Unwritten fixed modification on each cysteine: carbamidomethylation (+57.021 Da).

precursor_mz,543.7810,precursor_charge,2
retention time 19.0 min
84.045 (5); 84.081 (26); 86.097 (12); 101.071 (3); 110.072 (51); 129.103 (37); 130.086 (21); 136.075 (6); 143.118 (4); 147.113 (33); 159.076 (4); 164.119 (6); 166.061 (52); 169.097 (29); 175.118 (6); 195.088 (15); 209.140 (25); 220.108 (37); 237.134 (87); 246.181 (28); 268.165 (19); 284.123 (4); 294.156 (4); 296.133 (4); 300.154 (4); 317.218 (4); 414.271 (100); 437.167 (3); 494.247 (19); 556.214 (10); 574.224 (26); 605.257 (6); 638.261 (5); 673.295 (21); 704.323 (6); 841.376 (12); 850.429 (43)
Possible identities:
1) VHGTYDPAVK [99%]
Calculated mass: 1085.5506 Da
Mass error: -2.9 ppm
From protein: Uncharacterized protein (DPMN_026087, A0A9D4LSK1)
Protein positions: 41-50
Protein's organism: Dreissena polymorpha
Observed mass: 1085.547 Da
Stretches of unproven order: T4-D6
What each peak is: 147.113 is y1 +K, 246.181 is y2 +V, 317.218 is y3 +A, 414.271 is y4 +P, 850.429 is y8, 494.247 is y9^2+ +H, 237.134 is b2 +VH, 294.156 is b3 +G, 673.295 is b6 +TYD, 841.376 is b8 +PA, 129.103 is y1-18, 130.086 is y1-17, 209.140 is a2, 159.076 is internal-GT, 169.097 is internal-PA, 195.088 is internal-HG, 268.165 is internal-PAV, 284.123 is internal-DPA, 296.133 is internal-HGT, 437.167 is internal-GTYD, 84.081 is Imm-K-17, 110.072 is Imm-H, 136.075 is Imm-Y

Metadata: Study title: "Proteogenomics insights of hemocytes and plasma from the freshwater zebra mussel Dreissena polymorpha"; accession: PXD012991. The origin of the sample is Dreissena polymorpha. The sample was digested using trypsin. Instrument = Q Exactive.